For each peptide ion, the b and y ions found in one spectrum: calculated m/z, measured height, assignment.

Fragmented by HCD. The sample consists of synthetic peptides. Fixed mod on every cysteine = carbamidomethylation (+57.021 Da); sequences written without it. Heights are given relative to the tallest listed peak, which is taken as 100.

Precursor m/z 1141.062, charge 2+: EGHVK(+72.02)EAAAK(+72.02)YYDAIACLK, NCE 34
(147.1128, 21) y1
(260.1969, 15) y2
(324.1302, 100) b3
(423.1987, 45) b4
(623.3148, 32) b5
(752.3574, 17) b6
(823.3945, 17) b7
(894.4316, 14) b8
(1165.5847, 21) b10

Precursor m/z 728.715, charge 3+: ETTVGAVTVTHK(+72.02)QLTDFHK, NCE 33
(147.1128, 14) y1
(231.0975, 10) b2
(284.1717, 15) y2
(332.1452, 8) b3
(431.2401, 24) y3
(546.2671, 8) y4
(613.3198, 14) y9++
(647.3148, 12) y5
(663.8437, 21) y10++
(713.3779, 10) y11++
(760.3988, 9) y6
(763.9017, 28) y12++
(813.4359, 36) y13++
(848.9545, 13) y14++
(877.4520, 100) b16++
(877.4652, 100) y15++
(888.4574, 7) y7
(926.9995, 19) y16++
(977.5233, 19) y17++
(1019.5156, 9) b18++
(1088.5735, 30) y8
(1225.6324, 20) y9
(1326.6801, 37) y10
(1425.7485, 9) y11
(1526.7961, 7) y12

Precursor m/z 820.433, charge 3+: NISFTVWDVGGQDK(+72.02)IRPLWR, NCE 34
(175.1190, 55) y1
(228.1343, 44) b2
(315.1663, 13) b3
(361.1983, 5) y2
(520.8218, 29) y7++
(571.3351, 17) y4
(670.8753, 10) y10++
(699.3860, 33) y11++
(748.9202, 100) y12++
(806.4337, 40) y13++
(899.4734, 87) y14++
(949.0076, 41) y15++
(999.5314, 47) y16++
(1040.6364, 8) y7
(1073.0657, 21) y17++
(1116.5817, 99) y18++

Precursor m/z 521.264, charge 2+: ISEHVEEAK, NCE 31
(147.1128, 60) y1
(201.1234, 30) b2
(218.1499, 51) y2
(288.1554, 6) y5++
(330.1660, 6) b3
(347.1925, 5) y3
(348.1716, 8) b6++
(356.6848, 16) y6++
(412.6929, 9) b7++
(421.2061, 17) y7++
(464.7222, 49) y8++
(467.2249, 10) b4
(476.2351, 16) y4
(566.2933, 11) b5
(575.3035, 21) y5
(695.3359, 5) b6
(712.3624, 26) y6
(824.3785, 31) b7
(841.4050, 100) y7
(895.4156, 5) b8
(928.4371, 22) y8

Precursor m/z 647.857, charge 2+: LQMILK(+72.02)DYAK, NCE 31
(147.1128, 23) y1
(218.1499, 13) y2
(242.1499, 100) b2
(373.1904, 19) b3
(381.2133, 14) y3
(405.2238, 6) y6++
(486.2745, 3) b4
(496.2402, 16) y4
(527.2861, 1) y8++
(591.3154, 6) y9++
(599.3585, 1) b5
(696.3563, 34) y5
(809.4404, 33) y6
(922.5244, 29) y7
(1053.5649, 61) y8
(1181.6234, 3) y9

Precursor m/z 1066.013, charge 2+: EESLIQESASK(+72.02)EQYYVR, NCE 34
(175.1190, 47) y1
(259.0925, 16) b2
(274.1874, 14) y2
(346.1245, 36) b3
(437.2507, 30) y3
(459.2086, 24) b4
(572.2926, 10) b5
(600.3140, 17) y4
(728.3726, 32) y5
(857.4152, 29) y6
(1057.5312, 26) y7
(1144.5634, 67) y8
(1215.6005, 47) y9
(1302.6324, 97) y10
(1431.6750, 80) y11
(1559.7336, 100) y12
(1672.8177, 38) y13

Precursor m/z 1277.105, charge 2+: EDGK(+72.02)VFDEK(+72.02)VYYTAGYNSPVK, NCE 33
(147.1128, 31) y1
(343.2340, 50) y3
(430.2660, 31) y4
(502.2144, 61) b4
(544.3090, 29) y5
(601.2828, 21) b5
(764.3937, 83) y7
(835.4308, 55) y8
(936.4785, 85) y9
(1099.5419, 91) y10
(1262.6052, 100) y11
(1361.6736, 54) y12
(1561.7897, 40) y13
(1952.9276, 31) y16

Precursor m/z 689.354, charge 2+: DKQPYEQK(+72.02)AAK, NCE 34
(147.1128, 6) y1
(218.1499, 5) y2
(244.1292, 26) b2
(289.1870, 5) y3
(372.1878, 33) b3
(455.2375, 2) y7++
(469.2405, 1) b4
(489.3031, 7) y4
(503.7638, 4) y8++
(545.2642, 1) b8++
(617.3617, 8) y5
(631.8406, 1) y10++
(632.3038, 2) b5
(746.4043, 7) y6
(889.4050, 1) b7
(909.4677, 7) y7
(1006.5204, 100) y8
(1089.5211, 1) b8
(1134.5790, 4) y9
(1160.5582, 1) b9
(1231.5953, 1) b10

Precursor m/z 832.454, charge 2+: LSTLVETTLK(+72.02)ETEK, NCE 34
(147.1128, 21) y1
(201.1234, 16) b2
(276.1554, 3) y2
(302.1711, 26) b3
(377.2031, 18) y3
(415.2551, 13) b4
(506.2457, 23) y4
(706.3618, 36) y5
(819.4458, 21) y6
(920.4935, 31) y7
(1021.5412, 54) y8
(1150.5837, 100) y9
(1249.6522, 75) y10
(1362.7362, 14) y11
(1463.7839, 8) y12

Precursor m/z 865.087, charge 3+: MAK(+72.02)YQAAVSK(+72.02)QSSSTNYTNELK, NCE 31
(147.1128, 34) y1
(203.0849, 7) b2
(260.1969, 21) y2
(347.6651, 6) b5++
(383.1836, 5) b6++
(389.2395, 7) y3
(403.2010, 100) b3
(418.7022, 7) b7++
(441.2218, 2) y7++
(468.2364, 1) b8++
(491.7456, 1) y8++
(503.2824, 34) y4
(566.2643, 20) b4
(604.3301, 44) y5
(622.2937, 3) y11++
(675.8397, 1) b11++
(694.3229, 14) b5
(719.3558, 1) b12++
(765.3600, 40) b6
(767.3934, 19) y6
(786.3810, 8) y13++
(806.3878, 2) b14++
(836.3971, 45) b7
(881.4363, 35) y7
(914.9498, 1) y16++
(935.4655, 46) b8
(950.4683, 1) y17++
(982.4840, 32) y8
(1022.4976, 7) b9
(1069.5160, 31) y9
(1156.5481, 40) y10
(1167.5314, 1) b20++
(1222.6136, 1) b10
(1224.0734, 1) b21++
(1243.5801, 90) y11
(1350.6722, 1) b11
(1371.6387, 22) y12
(1524.7363, 1) b13
(1571.7548, 2) y13
(1658.7867, 6) y14

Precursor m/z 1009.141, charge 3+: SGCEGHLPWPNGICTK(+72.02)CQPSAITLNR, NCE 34
(175.1190, 25) y1
(289.1619, 5) y2
(402.2459, 7) y3
(419.6793, 5) b8++
(436.2534, 4) y8++
(503.2936, 26) y4
(616.3777, 13) y5
(687.4148, 5) y6
(774.4468, 9) y7
(871.4996, 100) y8
(999.5582, 26) y9
(1199.6039, 5) y20++

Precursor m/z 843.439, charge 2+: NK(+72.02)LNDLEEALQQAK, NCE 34
(147.1128, 27) y1
(218.1499, 10) y2
(315.1663, 100) b2
(346.2085, 13) y3
(428.2504, 21) b3
(474.2671, 18) y4
(587.3511, 18) y5
(657.3203, 5) b5
(658.3882, 13) y6
(786.4174, 20) y13++
(787.4308, 14) y7
(916.4734, 15) y8
(1029.5575, 12) y9
(1144.5845, 11) y10
(1258.6273, 39) y11
(1371.7114, 25) y12

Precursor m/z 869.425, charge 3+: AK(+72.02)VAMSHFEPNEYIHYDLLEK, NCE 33
(147.1128, 28) y1
(272.1605, 100) b2
(276.1554, 20) y2
(371.2289, 34) b3
(389.2395, 11) y3
(442.2660, 16) b4
(459.2400, 23) y7++
(502.3235, 20) y4
(515.7820, 4) y8++
(617.3505, 11) y5
(660.3385, 3) b6
(707.3270, 7) b12++
(767.3828, 14) y12++
(780.4138, 27) y6
(788.8586, 2) b13++
(797.3975, 9) b7
(913.9302, 4) b15++
(917.4727, 39) y7
(944.4658, 9) b8
(973.9678, 10) y15++
(1017.4838, 6) y16++
(1030.5568, 15) y8
(1052.9753, 7) b17++
(1073.5084, 29) b9
(1083.0040, 4) y17++
(1109.5173, 5) b18++
(1118.5226, 9) y18++
(1168.0568, 9) y19++
(1193.6201, 8) y9
(1284.6041, 3) b11
(1322.6627, 4) y10
(1413.6467, 6) b12
(1436.7056, 3) y11
(1533.7584, 30) y12
(1576.7101, 6) b13
(1662.8010, 9) y13
(1689.7941, 6) b14
(1809.8694, 4) y14

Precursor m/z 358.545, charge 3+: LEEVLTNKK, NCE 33
(147.1128, 36) y1
(243.1339, 49) b2
(275.2078, 41) y2
(302.1949, 7) y5++
(372.1765, 29) b3
(389.2507, 36) y3
(471.2449, 4) b4
(490.2984, 100) y4
(603.3824, 68) y5
(702.4509, 25) y6
(831.4935, 3) y7